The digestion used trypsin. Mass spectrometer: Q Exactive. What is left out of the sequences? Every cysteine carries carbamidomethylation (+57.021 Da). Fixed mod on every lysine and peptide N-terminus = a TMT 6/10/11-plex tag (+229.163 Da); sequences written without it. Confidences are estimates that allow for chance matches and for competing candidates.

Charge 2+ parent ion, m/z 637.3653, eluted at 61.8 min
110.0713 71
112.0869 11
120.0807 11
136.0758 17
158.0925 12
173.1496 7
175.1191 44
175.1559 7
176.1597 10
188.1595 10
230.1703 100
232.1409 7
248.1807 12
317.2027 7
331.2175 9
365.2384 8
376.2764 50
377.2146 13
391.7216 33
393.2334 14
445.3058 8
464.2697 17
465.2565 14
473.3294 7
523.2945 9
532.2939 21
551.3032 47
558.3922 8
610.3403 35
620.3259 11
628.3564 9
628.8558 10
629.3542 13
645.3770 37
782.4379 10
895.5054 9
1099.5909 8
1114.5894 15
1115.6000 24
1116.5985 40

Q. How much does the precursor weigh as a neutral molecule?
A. 1272.716 Da, i.e. (m/z − 1.00728) × 2.

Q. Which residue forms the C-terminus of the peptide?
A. It is arginine (R).

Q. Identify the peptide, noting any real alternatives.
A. SSGALHFLGR
P(correct): 99%

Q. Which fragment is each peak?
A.
* 175.1191 = y(1)
* 232.1409 = y(2)
* 629.3542 = y(5)
* 317.2027 = b(1)
* 532.2939 = b(4)
* 645.3770 = b(5)
* 782.4379 = b(6)
* 391.7216 = b(6)++
* 465.2565 = b(7)++
* 158.0925 = y(1)-NH3
* 628.3564 = p-H2O++
* 628.8558 = p-NH3++
* 110.0713 = imm(H)
* 112.0869 = imm(R-NH3)
* 120.0807 = imm(F)
* 230.1703 = whole tag

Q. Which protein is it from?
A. Angiotensinogen (AGT, P01017), residues 459 to 468; number of other genes with the same peptide: 1.

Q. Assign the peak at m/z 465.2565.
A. m/z 465.2565 represents b(7)++, namely the first 7 residues (SSGALHF), charge 2+.

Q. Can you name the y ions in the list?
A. y1, y2 and y5.

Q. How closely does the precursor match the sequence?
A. Using the theoretical m/z of 637.3644, one obtains an error of +1.5 ppm.